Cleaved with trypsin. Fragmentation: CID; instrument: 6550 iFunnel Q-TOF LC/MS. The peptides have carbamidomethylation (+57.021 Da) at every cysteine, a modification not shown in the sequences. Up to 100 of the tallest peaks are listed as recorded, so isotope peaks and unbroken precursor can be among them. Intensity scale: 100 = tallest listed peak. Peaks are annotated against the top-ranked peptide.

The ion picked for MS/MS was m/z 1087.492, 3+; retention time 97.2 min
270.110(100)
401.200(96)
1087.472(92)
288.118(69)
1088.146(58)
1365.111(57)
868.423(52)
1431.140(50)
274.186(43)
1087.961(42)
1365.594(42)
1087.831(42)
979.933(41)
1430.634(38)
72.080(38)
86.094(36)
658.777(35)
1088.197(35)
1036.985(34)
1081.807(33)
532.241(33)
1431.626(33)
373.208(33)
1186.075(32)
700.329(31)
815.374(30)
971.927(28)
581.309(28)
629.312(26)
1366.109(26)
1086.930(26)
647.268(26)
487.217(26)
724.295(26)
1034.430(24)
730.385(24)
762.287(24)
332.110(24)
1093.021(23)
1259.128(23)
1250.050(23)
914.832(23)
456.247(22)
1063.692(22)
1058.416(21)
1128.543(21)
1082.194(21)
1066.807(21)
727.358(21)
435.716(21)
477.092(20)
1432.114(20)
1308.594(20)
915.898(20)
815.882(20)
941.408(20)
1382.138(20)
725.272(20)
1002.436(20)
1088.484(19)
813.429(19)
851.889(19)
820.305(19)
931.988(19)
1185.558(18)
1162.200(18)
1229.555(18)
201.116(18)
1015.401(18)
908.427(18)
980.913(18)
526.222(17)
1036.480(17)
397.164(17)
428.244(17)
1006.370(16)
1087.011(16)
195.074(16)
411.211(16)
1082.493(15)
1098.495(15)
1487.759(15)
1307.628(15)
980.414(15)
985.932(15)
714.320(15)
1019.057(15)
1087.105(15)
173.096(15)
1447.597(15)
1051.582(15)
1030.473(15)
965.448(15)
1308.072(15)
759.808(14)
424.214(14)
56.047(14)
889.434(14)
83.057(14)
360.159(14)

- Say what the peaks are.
  y2+ at 274.19, y6+ at 700.33, y8+ at 868.42, y10+ at 1098.50, y12++ at 658.78, y13+ at 1447.60, y13++ at 724.30, y14++ at 759.81, y16++ at 851.89, y17++ at 915.90, y18++ at 979.93, y19++ at 1036.48, y20++ at 1093.02, y21++ at 1128.54, y22++ at 1185.56, y25++ at 1365.11, b3+ at 288.12, b4+ at 401.20, b5+ at 532.24, b6+ at 647.27, b7+ at 762.29, b13+ at 1430.63, y9-H2O+ at 965.45, b3-H2O+ at 270.11, b10-H2O+ at 1058.42, a4+ at 373.21, precursor-NH3+++ at 1081.81, internal DLM at 360.16, immonium V at 72.08, immonium L/I at 86.09, y19++ 13C at 1036.99, b13+ 13C at 1431.63

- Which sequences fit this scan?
  ATDLMDDENALLQQALAMSMDDPASSHDVR
Assignment confidence: 99%

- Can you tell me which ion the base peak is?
  m/z 270.110, ion b3-H2O+, the first 3 residues (ATD), charge 1+ after loss of water.

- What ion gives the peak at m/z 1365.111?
  m/z 1365.111 = y25++; the last 25 residues (DDENALLQQALAMSMDDPASSHDVR), charge 2+.

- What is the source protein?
  26S proteasome non-ATPase regulatory subunit 4 homolog (L484_026664, W9T0R3, Morus notabilis), residues 286 to 315.

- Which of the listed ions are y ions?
  y2, y6, y8, y10, y12, y13, y14, y16, y17, y18, y19, y20, y21, y22 and y25.